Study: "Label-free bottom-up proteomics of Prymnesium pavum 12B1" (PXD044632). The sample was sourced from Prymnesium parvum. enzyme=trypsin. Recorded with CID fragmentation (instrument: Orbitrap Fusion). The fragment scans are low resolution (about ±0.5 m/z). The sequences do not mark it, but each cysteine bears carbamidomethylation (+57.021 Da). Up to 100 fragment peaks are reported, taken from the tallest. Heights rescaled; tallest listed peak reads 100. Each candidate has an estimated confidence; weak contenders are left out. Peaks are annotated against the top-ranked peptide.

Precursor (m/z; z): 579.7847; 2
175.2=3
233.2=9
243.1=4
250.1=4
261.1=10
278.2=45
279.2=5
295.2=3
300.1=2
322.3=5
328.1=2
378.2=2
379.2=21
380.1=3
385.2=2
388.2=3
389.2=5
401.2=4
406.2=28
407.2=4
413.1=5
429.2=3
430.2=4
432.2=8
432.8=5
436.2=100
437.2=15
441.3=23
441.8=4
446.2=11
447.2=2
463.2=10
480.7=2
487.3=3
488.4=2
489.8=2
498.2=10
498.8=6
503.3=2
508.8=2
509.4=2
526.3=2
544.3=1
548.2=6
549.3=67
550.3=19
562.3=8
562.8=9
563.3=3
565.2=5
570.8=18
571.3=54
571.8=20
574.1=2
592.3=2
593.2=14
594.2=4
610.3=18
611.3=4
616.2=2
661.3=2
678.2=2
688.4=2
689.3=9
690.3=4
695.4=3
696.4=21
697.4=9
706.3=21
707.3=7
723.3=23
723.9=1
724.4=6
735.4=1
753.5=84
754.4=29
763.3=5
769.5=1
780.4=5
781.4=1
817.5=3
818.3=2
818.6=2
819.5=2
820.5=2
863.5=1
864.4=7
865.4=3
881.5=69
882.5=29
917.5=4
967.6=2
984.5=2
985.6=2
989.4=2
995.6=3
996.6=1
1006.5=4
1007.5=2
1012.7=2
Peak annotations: 175.2 y(1), 250.1 a(2), 261.1 b(2)-NH3, 278.2 b(2), 322.3 y(2), 378.2 a(3), 379.2 y(3), 380.1 y(3) isotope, 388.2 b(3)-H2O, 389.2 b(3)-NH3, 406.2 b(3), 407.2 b(3) isotope, 436.2 y(4), 437.2 y(4) isotope, 441.3 y(8)^2+, 446.2 b(4)-NH3, 447.2 b(4)-NH3 isotope, 463.2 b(4), 498.2 y(9)^2+, 549.3 y(5), 550.3 y(5) isotope, 571.3 parent-H2O^2+, 592.3 b(5)-H2O, 593.2 b(5)-NH3, 594.2 b(5)-NH3 isotope, 610.3 b(5), 611.3 b(5) isotope, 695.4 a(6), 696.4 y(6), 697.4 y(6) isotope, 706.3 b(6)-NH3, 707.3 b(6)-NH3 isotope, 723.3 b(6), 753.5 y(7), 754.4 y(7) isotope, 763.3 b(7)-NH3, 780.4 b(7), 781.4 b(7) isotope, 881.5 y(8), 882.5 y(8) isotope, 984.5 b(9), 985.6 b(9) isotope, 995.6 y(9), 996.6 y(9) isotope
Assignment: YNQGFIGGFR (prob. 99%)
Formula: C54H75N15O14 | Monoisotopic mass: 1157.5618 Da | Backbone bonds with an ion: 9 of 9 | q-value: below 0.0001 | Protein match: Mitochondrial phosphate carrier protein (AB1Y20_000962, A0AB34K9N9) | Position in protein: 83-92 | Taxon: Prymnesium parvum | Observed mass: 1157.555 Da | Residues whose order the peaks leave open: none